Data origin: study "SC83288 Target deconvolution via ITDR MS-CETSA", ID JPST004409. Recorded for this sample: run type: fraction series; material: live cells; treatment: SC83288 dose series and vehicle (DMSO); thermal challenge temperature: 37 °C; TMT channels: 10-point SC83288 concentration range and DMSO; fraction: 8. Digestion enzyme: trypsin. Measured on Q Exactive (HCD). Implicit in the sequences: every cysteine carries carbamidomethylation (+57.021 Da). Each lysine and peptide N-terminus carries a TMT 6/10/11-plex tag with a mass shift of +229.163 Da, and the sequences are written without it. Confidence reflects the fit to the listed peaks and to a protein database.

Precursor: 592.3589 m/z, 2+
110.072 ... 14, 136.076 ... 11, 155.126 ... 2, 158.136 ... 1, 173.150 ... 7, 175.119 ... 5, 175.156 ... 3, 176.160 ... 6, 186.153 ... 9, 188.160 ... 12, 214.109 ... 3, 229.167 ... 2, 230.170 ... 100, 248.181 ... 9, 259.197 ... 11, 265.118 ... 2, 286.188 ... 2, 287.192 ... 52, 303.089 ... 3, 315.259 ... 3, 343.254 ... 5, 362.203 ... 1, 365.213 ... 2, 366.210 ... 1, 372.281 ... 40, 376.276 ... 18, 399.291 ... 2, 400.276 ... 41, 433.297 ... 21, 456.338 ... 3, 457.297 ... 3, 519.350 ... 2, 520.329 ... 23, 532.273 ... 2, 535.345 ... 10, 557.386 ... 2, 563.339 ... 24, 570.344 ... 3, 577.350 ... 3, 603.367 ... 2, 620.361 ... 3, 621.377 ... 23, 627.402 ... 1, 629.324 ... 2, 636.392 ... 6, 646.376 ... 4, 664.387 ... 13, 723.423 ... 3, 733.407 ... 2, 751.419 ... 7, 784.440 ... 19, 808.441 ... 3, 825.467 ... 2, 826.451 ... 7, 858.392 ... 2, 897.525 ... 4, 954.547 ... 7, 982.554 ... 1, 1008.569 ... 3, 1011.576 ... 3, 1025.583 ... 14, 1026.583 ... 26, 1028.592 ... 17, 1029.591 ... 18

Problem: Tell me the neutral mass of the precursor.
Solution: It is 1182.703 Da, since (m/z − 1.00728) × 2 gives that value.

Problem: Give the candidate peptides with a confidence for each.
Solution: GIYTSGK (confidence 99%)

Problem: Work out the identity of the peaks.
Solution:
Y immonium: 136.08
tag ion: 230.17
a1: 259.20
internal YT: 265.12
b1: 287.19
a2: 372.28
y1: 376.28
b2: 400.28
y2: 433.30
y3: 520.33
a3: 535.35
b3: 563.34
y4-H2O: 603.37
y4: 621.38
a4: 636.39
b4-H2O: 646.38
b4: 664.39
a5: 723.42
b5-H2O: 733.41
b5: 751.42
y5: 784.44
b6: 808.44
y6: 897.53

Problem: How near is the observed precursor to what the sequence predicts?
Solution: Since the calculated m/z is 592.3580, the error works out to +1.5 ppm.